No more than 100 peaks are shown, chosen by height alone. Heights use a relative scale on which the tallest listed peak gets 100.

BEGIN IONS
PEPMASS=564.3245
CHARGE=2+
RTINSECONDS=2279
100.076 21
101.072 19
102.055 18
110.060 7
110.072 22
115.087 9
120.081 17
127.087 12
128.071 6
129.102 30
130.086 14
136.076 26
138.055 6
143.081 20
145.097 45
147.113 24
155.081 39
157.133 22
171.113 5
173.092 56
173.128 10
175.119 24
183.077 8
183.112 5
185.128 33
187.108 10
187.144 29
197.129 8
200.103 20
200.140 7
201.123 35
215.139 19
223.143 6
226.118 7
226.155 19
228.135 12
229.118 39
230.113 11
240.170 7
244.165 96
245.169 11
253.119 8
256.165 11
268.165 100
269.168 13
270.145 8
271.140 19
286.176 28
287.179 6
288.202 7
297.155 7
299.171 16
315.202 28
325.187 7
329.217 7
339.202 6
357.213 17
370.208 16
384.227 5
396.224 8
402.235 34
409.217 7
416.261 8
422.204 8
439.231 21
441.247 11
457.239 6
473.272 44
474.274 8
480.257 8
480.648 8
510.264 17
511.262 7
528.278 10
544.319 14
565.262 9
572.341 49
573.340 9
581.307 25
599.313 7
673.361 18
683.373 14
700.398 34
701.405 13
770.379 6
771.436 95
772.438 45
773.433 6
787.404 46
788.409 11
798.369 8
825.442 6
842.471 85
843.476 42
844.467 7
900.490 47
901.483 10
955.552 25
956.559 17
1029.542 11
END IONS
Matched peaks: 101.072 -> imm(Q), 115.087 -> internal AA-CO, 129.102 -> y1-H2O, 130.086 -> y1-NH3, 143.081 -> internal AA, 145.097 -> a2, 147.113 -> y1, 155.081 -> b2-H2O, 157.133 -> internal LA-CO, 171.113 -> internal VA, 173.092 -> b2, 185.128 -> internal LA, 187.144 -> internal TL-CO, 197.129 -> internal TL-H2O, 200.103 -> internal AQ, 200.140 -> internal QV-CO, 215.139 -> internal TL, 226.155 -> y2-H2O, 228.135 -> internal QV, 230.113 -> internal ASA, 244.165 -> y2, 245.169 -> y2 13C, 256.165 -> internal LAA, 268.165 -> b3-H2O, 269.168 -> b3-H2O 13C, 271.140 -> internal AAQ, 286.176 -> b3, 287.179 -> b3 13C, 299.171 -> internal AQV, 315.202 -> y3, 329.217 -> a4, 339.202 -> b4-H2O, 357.213 -> b4, 370.208 -> internal AAQV, 384.227 -> y4-H2O, 402.235 -> y4, 473.272 -> y5, 474.274 -> y5 13C, 572.341 -> y6, 573.340 -> y6 13C, 683.373 -> y7-NH3, 700.398 -> y7, 701.405 -> y7 13C, 771.436 -> y8, 772.438 -> y8 13C, 825.442 -> y9-NH3, 842.471 -> y9, 843.476 -> y9 13C, 955.552 -> y10, 956.559 -> y10 13C
Likeliest peptide: ATLAAQVASAPK
Match probability: 0.99
Could also be: n/a
PTMs: none; Calculated monoisotopic mass: 1126.6346 Da; Mass error: -0.2 ppm; Explained intensity: 67%; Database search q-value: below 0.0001; Residues whose order the peaks leave open: A1-T2

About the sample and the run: organism=Drosophila melanogaster. Digestion protease: trypsin. For these measurements the instrument was Q Exactive and fragmentation was done by HCD.